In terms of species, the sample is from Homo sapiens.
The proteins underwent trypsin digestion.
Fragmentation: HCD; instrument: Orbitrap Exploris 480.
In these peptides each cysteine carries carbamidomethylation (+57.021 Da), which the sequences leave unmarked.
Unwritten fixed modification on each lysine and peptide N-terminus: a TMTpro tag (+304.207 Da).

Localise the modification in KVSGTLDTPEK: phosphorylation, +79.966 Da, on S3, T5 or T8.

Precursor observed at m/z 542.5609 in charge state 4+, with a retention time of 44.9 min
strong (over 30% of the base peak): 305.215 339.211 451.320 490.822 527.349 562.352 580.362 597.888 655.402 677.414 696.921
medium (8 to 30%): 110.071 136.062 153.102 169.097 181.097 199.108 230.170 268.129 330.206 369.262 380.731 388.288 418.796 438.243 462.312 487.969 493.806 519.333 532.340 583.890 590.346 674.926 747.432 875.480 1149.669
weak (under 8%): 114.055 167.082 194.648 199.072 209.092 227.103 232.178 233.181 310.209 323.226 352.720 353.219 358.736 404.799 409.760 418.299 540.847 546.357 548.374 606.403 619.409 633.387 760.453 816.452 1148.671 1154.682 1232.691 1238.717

b(6)^2+ at 597.888 and b(7)^2+ at 655.402: consistent with T8, not with T5. Fits T8, not S3: b(4)^2+ at 490.822, b(6)^2+ at 597.888 and b(7)^2+ at 655.402. Position of the modification: T8. Written out: KVSGTLDT[Phospho]PEK.

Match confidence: 99%
Fragment ions: 199.108 int(PE-CO), 209.092 int(PE-H2O), 227.103 int(PE), 305.215 cleaved tag, 330.206 y(3)-H2O^2+, 339.211 y(3)^2+, 369.262 b(1)^2+, 380.731 y(4)-H3PO4^2+, 418.796 b(2)^2+, 438.243 y(5)-H3PO4^2+, 451.320 y(1), 462.312 b(3)^2+, 490.822 b(4)^2+, 532.340 b(5)-H2O^2+, 562.352 y(2)-H2O, 580.362 y(2), 597.888 b(6)^2+, 655.402 b(7)^2+, 677.414 y(3), 696.921 b(8)-H3PO4^2+, 760.453 y(4)-H3PO4, 875.480 y(5)-H3PO4